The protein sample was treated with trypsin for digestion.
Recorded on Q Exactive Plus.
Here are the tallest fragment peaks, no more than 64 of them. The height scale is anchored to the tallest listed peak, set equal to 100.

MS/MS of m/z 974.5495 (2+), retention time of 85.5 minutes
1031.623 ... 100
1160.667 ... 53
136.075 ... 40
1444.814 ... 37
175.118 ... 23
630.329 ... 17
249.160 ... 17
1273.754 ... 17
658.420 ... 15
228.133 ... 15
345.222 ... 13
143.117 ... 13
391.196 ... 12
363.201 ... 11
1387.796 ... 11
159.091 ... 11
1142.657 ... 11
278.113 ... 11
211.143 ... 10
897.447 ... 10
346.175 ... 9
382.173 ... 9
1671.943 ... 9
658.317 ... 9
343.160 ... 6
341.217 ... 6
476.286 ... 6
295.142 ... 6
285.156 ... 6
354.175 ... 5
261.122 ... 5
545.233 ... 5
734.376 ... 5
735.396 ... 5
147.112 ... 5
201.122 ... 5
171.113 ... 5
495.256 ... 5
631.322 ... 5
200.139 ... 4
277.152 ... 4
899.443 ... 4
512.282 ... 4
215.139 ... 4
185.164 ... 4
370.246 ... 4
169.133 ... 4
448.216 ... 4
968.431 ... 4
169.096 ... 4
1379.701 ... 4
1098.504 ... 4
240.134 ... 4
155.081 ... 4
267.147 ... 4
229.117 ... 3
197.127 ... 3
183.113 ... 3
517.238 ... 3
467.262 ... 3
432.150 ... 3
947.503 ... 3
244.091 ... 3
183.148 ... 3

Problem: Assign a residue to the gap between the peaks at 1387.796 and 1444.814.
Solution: A gap of 57.018 fits glycine (G), residue mass 57.021.

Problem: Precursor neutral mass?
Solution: With 1.00728 as the proton mass, (m/z − 1.00728) × 2 = 1947.084 Da.

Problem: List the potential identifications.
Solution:
* LYGGLGNIEPYISLIGLR, probability 0.99

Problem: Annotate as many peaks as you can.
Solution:
- 175.118: y1
- 345.222: y3
- 658.420: y6
- 1031.623: y9
- 1160.667: y10
- 1273.754: y11
- 1387.796: y12
- 1444.814: y13
- 1671.943: y16
- 277.152: b2
- 391.196: b4
- 1142.657: y10-H2O
- 658.317: b7-NH3
- 249.160: a2
- 363.201: a4
- 143.117: internal GL-CO
- 171.113: internal GL
- 183.113: internal IS-H2O
- 200.139: internal NI-CO
- 201.122: internal IS
- 228.133: internal NI
- 261.122: internal PY
- 278.113: internal YGG
- 285.156: internal LGN
- 136.075: imm. Y

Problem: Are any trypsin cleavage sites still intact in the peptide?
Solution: None present.